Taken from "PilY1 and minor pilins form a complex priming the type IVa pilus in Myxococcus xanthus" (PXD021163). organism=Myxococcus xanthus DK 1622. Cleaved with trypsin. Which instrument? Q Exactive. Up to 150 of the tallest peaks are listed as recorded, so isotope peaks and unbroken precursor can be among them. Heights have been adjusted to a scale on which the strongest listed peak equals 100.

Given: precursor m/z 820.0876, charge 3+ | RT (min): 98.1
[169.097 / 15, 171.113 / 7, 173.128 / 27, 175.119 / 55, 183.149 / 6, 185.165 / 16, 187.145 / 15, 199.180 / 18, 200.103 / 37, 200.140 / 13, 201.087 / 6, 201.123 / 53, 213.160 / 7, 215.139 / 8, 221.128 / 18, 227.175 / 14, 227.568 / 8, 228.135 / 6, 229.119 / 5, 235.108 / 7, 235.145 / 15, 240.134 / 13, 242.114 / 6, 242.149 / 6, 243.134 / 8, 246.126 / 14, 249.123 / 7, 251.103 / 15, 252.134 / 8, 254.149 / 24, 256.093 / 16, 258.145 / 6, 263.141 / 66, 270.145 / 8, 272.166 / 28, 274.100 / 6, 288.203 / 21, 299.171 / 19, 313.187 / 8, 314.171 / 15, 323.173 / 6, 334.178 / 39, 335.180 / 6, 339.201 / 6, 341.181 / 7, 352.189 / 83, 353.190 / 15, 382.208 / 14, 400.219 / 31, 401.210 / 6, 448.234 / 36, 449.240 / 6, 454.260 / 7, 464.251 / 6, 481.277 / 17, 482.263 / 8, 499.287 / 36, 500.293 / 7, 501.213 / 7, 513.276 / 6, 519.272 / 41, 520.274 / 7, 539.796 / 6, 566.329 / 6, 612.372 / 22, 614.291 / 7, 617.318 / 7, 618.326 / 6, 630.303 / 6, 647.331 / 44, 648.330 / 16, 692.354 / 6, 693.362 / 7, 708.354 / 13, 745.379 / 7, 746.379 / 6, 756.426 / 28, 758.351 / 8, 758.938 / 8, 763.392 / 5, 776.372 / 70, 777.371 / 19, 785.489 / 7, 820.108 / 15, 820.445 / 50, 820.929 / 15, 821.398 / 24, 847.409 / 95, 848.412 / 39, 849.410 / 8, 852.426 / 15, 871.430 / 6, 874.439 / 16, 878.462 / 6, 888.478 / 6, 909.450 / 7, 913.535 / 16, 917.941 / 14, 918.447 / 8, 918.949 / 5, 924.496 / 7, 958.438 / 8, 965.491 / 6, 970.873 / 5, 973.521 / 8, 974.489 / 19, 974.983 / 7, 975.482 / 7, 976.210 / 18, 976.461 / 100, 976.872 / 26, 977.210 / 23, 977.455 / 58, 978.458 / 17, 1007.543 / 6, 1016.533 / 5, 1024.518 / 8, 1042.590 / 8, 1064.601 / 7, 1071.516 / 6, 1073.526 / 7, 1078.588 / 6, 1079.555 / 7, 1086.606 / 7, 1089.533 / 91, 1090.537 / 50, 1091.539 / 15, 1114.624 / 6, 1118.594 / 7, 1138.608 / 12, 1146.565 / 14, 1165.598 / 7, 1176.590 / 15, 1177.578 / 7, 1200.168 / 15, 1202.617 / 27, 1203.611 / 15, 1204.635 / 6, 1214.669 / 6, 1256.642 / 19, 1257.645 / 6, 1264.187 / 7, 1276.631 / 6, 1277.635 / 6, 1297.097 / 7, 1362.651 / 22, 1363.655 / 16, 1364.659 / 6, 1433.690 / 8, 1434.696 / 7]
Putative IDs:
1) SLAQVLGSPATAC(+57.02)IIEAEQAC(+57.02)LR (prob. 99%)
Elemental formula: C103H176N30O35S2; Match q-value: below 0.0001; Protein: GTP cyclohydrolase I (MXAN_2955, Q1D858); Organism: Myxococcus xanthus; Neutral mass: 2457.241 Da; Order not shown by the fragments: S1-L2, A3-Q4, G7-S8, P9-T11
Peak labels:
175.12 → y1
288.20 → y2
448.23 → y3
519.27 → y4
647.33 → y5
776.37 → y6
847.41 → y7
976.46 → y8
1089.53 → y9
1202.62 → y10
1362.65 → y11
1433.69 → y12
201.12 → b2
400.22 → b4
499.29 → b5
612.37 → b6
756.43 → b8
1256.64 → b13
630.30 → y5-NH3
958.44 → y8-H2O
254.15 → b3-H2O
382.21 → b4-H2O
481.28 → b5-H2O
482.26 → b5-NH3
1078.59 → b12-H2O
173.13 → a2
169.10 → int(PA)
171.11 → int(LG)
185.17 → int(VL-CO)
199.18 → int(II-CO)
200.10 → int(AQ)
200.14 → int(QV-CO)
201.09 → int(EA)
213.16 → int(VL)
215.14 → int(IE-CO)
227.18 → int(II)
228.14 → int(QV)
240.13 → int(LGS-H2O)
242.11 → int(GSP)
243.13 → int(IE)
252.13 → int(PAT-H2O)
258.15 → int(LGS)
270.15 → int(PAT)
299.17 → int(AQV)
313.19 → int(LAQ)
314.17 → int(IEA)
341.18 → int(PATA)
501.21 → int(PATAC(+57.02))
449.24 → y3 M+1
500.29 → b5 M+1
520.27 → y4 M+1
648.33 → y5 M+1
777.37 → y6 M+1
848.41 → y7 M+1
849.41 → y7 M+2
1090.54 → y9 M+1
1091.54 → y9 M+2
1203.61 → y10 M+1
1257.65 → b13 M+1
1363.66 → y11 M+1
1364.66 → y11 M+2
1434.70 → y12 M+1